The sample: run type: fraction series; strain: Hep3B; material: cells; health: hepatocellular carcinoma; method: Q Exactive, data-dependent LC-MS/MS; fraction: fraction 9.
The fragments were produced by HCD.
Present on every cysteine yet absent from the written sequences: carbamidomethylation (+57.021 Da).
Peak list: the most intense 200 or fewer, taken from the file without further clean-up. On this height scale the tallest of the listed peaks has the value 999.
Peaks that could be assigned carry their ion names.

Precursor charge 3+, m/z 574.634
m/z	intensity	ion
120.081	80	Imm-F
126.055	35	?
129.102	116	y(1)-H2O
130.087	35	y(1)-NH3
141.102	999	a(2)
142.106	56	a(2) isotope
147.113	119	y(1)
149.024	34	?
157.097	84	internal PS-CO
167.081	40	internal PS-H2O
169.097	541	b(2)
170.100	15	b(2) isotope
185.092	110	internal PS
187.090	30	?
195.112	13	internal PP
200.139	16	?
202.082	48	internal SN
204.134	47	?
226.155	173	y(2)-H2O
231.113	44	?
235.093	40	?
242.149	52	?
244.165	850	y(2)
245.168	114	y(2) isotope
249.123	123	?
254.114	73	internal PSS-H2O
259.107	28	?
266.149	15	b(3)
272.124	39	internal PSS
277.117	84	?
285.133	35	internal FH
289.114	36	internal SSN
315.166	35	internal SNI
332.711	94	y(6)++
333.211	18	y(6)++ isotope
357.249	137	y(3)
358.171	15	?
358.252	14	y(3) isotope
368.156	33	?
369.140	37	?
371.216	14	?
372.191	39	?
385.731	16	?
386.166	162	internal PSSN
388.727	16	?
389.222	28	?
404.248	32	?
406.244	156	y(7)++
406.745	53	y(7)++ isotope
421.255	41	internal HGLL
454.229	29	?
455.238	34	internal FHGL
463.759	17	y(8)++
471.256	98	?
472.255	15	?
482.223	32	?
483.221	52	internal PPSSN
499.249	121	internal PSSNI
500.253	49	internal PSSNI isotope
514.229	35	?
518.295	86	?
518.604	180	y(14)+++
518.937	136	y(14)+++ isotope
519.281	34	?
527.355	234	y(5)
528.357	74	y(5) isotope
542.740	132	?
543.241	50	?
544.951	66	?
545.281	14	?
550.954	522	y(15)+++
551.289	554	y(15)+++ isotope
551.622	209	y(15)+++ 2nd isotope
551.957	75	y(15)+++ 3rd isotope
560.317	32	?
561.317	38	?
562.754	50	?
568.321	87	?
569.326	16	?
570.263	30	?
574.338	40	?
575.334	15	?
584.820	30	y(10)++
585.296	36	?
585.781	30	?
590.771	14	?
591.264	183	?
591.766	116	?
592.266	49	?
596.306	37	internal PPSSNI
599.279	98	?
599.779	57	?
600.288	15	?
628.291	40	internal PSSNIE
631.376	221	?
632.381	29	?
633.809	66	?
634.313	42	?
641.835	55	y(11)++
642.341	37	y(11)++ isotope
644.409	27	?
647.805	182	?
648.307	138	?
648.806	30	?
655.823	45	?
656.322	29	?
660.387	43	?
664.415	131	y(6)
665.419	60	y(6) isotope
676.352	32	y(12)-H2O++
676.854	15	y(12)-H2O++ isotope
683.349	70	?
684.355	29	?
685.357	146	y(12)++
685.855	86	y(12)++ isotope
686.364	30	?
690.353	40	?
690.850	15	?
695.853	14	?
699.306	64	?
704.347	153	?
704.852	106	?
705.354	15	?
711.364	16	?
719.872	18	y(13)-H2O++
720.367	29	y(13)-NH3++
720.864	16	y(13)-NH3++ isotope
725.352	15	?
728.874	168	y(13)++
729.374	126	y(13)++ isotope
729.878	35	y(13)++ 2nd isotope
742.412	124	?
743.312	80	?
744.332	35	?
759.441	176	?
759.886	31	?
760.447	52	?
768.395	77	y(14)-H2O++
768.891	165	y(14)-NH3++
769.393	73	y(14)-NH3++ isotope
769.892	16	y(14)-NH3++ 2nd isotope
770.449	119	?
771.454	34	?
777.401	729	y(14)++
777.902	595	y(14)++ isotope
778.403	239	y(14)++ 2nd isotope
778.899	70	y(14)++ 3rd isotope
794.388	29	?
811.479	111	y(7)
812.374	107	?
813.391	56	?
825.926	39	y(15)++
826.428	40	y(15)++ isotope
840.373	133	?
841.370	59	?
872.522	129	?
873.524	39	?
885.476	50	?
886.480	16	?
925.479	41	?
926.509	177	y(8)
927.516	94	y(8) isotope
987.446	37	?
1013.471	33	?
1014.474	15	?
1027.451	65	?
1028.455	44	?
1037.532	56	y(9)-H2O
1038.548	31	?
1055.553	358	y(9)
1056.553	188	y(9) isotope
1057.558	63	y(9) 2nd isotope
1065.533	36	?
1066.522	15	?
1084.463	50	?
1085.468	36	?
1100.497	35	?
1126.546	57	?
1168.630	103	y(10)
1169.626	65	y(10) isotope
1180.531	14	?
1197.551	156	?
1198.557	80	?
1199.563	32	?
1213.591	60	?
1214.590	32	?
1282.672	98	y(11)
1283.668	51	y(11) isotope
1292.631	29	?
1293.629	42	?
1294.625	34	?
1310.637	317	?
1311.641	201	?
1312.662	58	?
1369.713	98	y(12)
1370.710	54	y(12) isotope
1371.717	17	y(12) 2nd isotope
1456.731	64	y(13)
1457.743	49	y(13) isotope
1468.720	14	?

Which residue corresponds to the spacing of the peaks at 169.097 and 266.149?
gap=97.052; residue=proline (P); residue mass=97.053

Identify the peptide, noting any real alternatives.
APPSSNIEDFHGLLPK [99%]